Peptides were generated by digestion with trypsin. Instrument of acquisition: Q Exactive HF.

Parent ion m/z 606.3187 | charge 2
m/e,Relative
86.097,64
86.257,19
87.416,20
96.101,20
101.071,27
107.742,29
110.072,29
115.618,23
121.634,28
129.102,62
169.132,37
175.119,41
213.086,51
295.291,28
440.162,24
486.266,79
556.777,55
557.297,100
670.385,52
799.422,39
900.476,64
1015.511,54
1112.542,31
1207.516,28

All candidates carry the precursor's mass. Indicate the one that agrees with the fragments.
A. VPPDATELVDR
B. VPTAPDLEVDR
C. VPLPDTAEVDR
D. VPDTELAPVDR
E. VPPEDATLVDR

D (VPDTELAPVDR). Matching b and y ions: 4 for A, 4 for B, 4 for C, 9 for D and 4 for E.

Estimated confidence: 99%
Fragment assignments: y5 (557.297); y4 (486.266); y8 (900.476); immonium L/I (86.097); y10^2+ (556.777); y9 (1015.511); y6 (670.385); PD internal (213.086); y1 (175.119); y7 (799.422); a2 (169.132); y10 (1112.542)